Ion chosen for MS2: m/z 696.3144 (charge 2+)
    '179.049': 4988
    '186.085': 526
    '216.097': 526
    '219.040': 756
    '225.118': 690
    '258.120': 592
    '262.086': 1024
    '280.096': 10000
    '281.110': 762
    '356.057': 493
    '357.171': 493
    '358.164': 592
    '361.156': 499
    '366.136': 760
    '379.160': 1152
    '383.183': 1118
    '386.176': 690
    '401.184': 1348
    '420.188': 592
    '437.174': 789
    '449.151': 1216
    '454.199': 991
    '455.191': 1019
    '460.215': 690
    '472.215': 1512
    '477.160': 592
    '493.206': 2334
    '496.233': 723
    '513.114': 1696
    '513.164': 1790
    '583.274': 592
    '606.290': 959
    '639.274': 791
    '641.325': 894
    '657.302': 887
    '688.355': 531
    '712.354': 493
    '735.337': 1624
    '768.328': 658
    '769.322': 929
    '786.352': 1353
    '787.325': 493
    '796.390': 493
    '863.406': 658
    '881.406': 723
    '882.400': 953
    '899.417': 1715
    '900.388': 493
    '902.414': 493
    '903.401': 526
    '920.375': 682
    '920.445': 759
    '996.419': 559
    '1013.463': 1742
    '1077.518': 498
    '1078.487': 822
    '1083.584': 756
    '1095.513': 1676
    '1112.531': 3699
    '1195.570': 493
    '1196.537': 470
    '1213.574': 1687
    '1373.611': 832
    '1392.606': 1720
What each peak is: y1 +C[Carbamidomethyl] 179.049, y2 +T 280.096, y3 +V 379.160, y4 +N 493.206, y5 +I 606.290, y6 +E 735.337, y7 +Q 863.406, b2 +GQ 186.085, b4 +NT 401.184, b5 +A 472.215, b7 +GQ 657.302, b8 +E 786.352, b9 +I 899.417, b10 +N 1013.463, b11 +V 1112.531, b12 +T 1213.574, y2-H2O 262.086, y3-H2O 361.156, y8-H2O 902.414, y8-NH3 903.401, b5-H2O 454.199, b5-NH3 455.191, b7-H2O 639.274, b8-H2O 768.328, b8-NH3 769.322, b9-H2O 881.406, b9-NH3 882.400, b10-NH3 996.419, b11-NH3 1095.513, b12-H2O 1195.570, b12-NH3 1196.537, int. NT 216.097
Top hit: GQNTAGQEINVTC[Carbamidomethyl]
How sure: confident
Mods: carbamidomethylation on C13
Monoisotopic mass: 1390.6147 Da
Mass error: -0.3 ppm
Intensity explained: 66%
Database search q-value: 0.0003
Precursor neutral mass: 1390.614 Da
Cleavage: one end was not made by the enzyme

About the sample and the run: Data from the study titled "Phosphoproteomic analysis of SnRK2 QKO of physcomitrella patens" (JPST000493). Recorded for this sample: organism: Physcomitrella patens. Protease used: trypsin. Acquired on TripleTOF 5600.